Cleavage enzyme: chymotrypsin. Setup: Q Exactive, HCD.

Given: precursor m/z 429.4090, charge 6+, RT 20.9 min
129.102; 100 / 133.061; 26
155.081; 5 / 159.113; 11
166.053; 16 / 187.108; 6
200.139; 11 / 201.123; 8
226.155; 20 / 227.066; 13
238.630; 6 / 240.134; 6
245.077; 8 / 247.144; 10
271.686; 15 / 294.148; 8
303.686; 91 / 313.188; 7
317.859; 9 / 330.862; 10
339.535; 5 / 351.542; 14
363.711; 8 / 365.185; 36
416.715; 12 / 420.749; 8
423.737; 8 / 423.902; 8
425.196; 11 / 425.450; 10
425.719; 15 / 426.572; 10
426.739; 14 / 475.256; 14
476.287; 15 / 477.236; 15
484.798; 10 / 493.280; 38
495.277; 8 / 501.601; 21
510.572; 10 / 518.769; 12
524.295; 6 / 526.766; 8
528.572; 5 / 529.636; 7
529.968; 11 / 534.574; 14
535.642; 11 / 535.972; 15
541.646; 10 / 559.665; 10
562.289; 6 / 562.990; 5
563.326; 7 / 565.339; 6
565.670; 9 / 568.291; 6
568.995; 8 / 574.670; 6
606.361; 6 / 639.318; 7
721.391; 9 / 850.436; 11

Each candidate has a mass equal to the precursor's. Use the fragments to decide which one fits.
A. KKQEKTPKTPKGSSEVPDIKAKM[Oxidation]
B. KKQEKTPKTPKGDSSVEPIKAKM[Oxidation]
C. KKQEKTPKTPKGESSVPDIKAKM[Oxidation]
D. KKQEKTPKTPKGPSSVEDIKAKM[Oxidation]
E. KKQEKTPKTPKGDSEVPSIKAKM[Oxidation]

Option D, KKQEKTPKTPKGPSSVEDIKAKM[Oxidation]. Matched b and y ions by option: 13 for A, 12 for B, 13 for C, 20 for D and 12 for E.

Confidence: 0.99
Fragment annotation:
b2^2	129.102
GP internal	155.081
SV-CO internal	159.113
y1	166.053
SV internal	187.108
KA internal	200.139
PK internal	226.155
ED-H2O internal	227.066
y4-NH3^2	238.630
ED internal	245.077
y4^2	247.144
y5-CH4SO^2	271.686
y2	294.148
y5^2	303.686
b5-NH3^2	313.188
b6-NH3^2	363.711
y3	365.185
y7-H2O^2	416.715
b7^2	420.749
y7^2	425.719
prec-NH3^6	426.572
prec-NH3^6+i	426.739
y8^2	475.256
b8-NH3^2	476.287
b8^2	484.798
y4	493.280
y14^3	501.601
y9^2	518.769
b15^3	541.646
y10^2	562.289
b16^3	574.670
y5	606.361
y12^2	639.318
y6	721.391
y7	850.436